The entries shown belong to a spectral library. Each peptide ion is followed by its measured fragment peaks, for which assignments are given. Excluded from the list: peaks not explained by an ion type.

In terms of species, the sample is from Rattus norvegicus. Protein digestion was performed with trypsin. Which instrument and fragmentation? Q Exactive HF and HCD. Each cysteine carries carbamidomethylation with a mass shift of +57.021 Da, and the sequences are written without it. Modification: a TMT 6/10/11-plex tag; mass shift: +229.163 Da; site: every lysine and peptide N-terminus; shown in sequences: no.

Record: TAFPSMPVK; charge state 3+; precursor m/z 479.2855
104.054	22	immonium M
120.081	28	immonium F
230.171	51	whole tag
286.702	15	y3++
376.276	100	y1+
402.254	14	b2+
475.349	18	y2+
549.325	27	b3+
572.400	39	y3+
715.399	19	b5-H2O+
733.408	21	b5+
Certainty: high

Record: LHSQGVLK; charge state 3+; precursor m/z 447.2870
101.072	13	immonium Q
110.072	80	immonium H
230.171	100	whole tag
240.661	17	b2++
339.200	12	b4-H2O++
343.254	25	b1+
348.205	14	b4++
376.276	89	y1+
376.717	34	b5++
480.315	30	b2+
489.361	73	y2+
549.334	12	b3-H2O+
567.350	13	b3+
645.454	29	y4+
Certainty: high